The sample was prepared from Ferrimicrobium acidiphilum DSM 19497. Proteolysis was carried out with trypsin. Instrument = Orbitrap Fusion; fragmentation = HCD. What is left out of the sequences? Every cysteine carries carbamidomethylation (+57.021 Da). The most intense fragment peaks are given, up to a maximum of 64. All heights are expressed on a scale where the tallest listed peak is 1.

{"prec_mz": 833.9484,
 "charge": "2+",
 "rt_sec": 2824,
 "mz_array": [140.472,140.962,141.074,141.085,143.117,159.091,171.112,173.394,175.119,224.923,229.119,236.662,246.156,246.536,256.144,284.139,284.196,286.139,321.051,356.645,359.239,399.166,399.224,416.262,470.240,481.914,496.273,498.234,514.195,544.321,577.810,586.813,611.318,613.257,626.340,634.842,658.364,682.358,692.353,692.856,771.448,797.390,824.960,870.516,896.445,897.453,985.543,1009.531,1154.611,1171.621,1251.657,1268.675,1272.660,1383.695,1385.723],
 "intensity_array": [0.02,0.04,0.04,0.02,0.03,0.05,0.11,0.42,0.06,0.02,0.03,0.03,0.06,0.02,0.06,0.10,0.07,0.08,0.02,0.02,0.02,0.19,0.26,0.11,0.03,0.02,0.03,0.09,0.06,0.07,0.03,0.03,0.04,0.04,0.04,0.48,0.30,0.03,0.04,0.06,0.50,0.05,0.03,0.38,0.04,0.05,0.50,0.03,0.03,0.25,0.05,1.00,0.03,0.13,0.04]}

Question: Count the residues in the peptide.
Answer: 15 amino acid residues.

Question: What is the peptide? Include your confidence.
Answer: LGLDPWDVLNQGLAR
Assignment confidence: 99%

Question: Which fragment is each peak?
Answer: a2 at 143.117 | immonium W at 159.091 | b2 at 171.112 | y1 at 175.119 | internal LD at 229.119 | y2 at 246.156 | internal PW-28 at 256.144 | internal PW at 284.139 | b3 at 284.196 | internal GLD at 286.139 | y3 at 359.239 | internal DPW at 399.166 | b4 at 399.224 | y4 at 416.262 | b5 at 496.273 | internal PWDV at 498.234 | internal DPWD at 514.195 | y5 at 544.321 | internal PWDVL at 611.318 | y11^2 at 634.842 | y6 at 658.364 | b6 at 682.358 | y12^2 at 692.353 | y12^2 iso1 at 692.856 | y7 at 771.448 | b7 at 797.390 | y8 at 870.516 | b8 at 896.445 | b8 iso1 at 897.453 | y9 at 985.543 | b9 at 1009.531 | y10 at 1171.621 | y11 at 1268.675 | y12 at 1383.695